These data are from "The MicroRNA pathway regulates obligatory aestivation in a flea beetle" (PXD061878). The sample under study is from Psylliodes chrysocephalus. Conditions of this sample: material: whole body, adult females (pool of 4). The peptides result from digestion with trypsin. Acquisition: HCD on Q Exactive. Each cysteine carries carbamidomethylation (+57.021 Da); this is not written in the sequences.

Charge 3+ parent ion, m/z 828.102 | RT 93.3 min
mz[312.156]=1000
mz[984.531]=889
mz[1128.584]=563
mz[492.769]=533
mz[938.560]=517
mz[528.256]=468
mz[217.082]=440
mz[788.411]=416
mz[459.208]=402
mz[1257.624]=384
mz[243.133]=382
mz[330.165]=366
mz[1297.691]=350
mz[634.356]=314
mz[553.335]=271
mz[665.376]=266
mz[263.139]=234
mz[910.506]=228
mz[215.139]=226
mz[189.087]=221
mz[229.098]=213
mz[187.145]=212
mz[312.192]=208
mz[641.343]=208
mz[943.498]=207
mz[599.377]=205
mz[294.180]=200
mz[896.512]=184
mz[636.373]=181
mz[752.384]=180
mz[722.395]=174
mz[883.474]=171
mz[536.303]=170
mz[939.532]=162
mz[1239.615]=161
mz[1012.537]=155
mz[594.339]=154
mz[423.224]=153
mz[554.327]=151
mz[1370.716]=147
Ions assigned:
263.139,y2 +PF
528.256,y5 +HAG
641.343,y6 +L
788.411,y7 +F
984.531,y9 +PV
492.769,y9 2+
1128.584,y11 +GS
1257.624,y12 +E
1370.716,y13 +L
1012.537,y19 2+
217.082,b2 +DT
330.165,b3 +I
459.208,b4 +E
883.474,b8
1239.615,y12-H2O
312.156,b3-H2O
752.384,b7-H2O
189.087,a2
187.145,int TI-CO
215.139,int TI
243.133,int IE
294.180,int PTL-H2O
312.192,int PTL
553.335,int PTLLQ
594.339,int PVFLH
665.376,int PVFLHA
First choice: DTIEPTLLQTLEGSPVFLHAGPF
Estimated probability: 0.99
Runners-up: n/a
Modifications: none | Formula: C115H176N26O35 | Theoretical neutral mass: 2481.2791 Da | Share of listed intensity explained: 73% | Bond coverage: 12 of 22 | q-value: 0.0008 | Protein match: C-1-tetrahydrofolate synthase, cytoplasmic (PSYICH_LOCUS15104, A0A9P0GLG2) | Location: 647-669 | Taxon: Psylliodes chrysocephalus | Neutral mass: 2481.284 Da | Termini: one end was not made by the enzyme